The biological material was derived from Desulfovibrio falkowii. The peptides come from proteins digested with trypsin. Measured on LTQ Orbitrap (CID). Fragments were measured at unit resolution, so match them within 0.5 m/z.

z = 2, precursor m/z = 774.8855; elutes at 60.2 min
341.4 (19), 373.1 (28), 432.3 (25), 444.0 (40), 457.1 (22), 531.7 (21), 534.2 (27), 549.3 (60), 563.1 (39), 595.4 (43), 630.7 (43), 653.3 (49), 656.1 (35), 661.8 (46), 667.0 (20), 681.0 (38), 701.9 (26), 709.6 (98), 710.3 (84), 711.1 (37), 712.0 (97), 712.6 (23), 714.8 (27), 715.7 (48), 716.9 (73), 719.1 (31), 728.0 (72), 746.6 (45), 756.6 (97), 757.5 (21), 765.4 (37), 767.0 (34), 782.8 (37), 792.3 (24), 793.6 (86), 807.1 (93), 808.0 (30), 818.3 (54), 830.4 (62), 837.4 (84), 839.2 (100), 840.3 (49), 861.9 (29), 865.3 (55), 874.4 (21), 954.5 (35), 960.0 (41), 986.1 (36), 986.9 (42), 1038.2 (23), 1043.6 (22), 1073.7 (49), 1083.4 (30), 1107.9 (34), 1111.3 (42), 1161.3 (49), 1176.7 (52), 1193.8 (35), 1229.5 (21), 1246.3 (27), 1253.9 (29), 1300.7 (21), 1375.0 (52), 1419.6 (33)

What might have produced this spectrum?
  IIEDQIQNYEQR - firm

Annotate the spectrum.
{"709.6": "y5 or y11-H2O++", "837.4": "y6", "661.8": "y10++", "595.4": "y4", "954.5": "b8", "1193.8": "y9", "432.3": "y3", "712.6": "b6", "1229.5": "b10-NH3"}

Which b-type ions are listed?
b6 and b8.

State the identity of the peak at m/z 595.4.
m/z 595.4 is labelled y4, which refers to the last 4 residues (YEQR), charge 1+.